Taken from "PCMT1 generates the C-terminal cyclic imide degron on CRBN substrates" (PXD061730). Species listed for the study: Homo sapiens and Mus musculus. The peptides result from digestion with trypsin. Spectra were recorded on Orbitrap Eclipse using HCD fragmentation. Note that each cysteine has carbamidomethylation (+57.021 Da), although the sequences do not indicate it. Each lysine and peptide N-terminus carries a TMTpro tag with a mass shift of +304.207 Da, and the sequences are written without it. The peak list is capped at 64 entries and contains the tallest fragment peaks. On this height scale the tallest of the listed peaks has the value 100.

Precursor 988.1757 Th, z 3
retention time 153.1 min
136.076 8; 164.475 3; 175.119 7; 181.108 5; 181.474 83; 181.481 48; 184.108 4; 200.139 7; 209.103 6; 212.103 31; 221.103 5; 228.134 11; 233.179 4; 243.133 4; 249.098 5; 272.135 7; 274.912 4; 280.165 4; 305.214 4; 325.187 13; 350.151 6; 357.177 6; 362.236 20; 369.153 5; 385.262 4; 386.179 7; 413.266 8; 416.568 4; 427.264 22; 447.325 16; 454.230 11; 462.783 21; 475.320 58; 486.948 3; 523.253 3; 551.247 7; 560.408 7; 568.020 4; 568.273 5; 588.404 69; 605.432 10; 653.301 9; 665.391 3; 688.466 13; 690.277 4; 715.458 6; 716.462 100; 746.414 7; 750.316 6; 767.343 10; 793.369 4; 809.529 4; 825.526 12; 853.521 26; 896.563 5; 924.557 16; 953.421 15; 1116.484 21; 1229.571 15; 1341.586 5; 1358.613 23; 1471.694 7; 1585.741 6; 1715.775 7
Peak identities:
175.119,y1 +R
653.301,y5
767.343,y6 +N
953.421,y7 +W
1116.484,y8 +Y
1229.571,y9 +L
1358.613,y10 +E
1471.694,y11 +I
1585.741,y12 +N
793.369,y12^2
362.236,b1 +G
475.320,b2 +I
588.404,b3 +I
716.462,b4 +Q
853.521,b5 +H
427.264,b5^2
924.557,b6 +A
462.783,b6^2
746.414,b11^2
272.135,y2-NH3
386.179,y3-NH3
750.316,y6-NH3
1341.586,y10-NH3
447.325,a2
560.408,a3
688.466,a4
825.526,a5
896.563,a6
181.108,int. HA-CO
184.108,int. PN-CO
200.139,int. NL-CO
209.103,int. HA
212.103,int. PN
228.134,int. NL
243.133,int. LE
325.187,int. PNL
350.151,int. YW
357.177,int. NLE
454.230,int. PNLE
568.273,int. PNLEN
136.076,immonium Y
305.214,tag ion
Plausible peptides:
  GIIQHAPNLENIELYWNSYNNR: 99%
PTMs: only the fixed ones | Elemental formula: C127[13C]7H201N35[15N]2O39 | Monoisotopic mass: 2961.5058 Da | Precursor error: -0.2 ppm | Source protein: Protein NDRG2 (Ndrg2, Q9QYG0) | Organism: Mus musculus | Observed mass: 2961.505 Da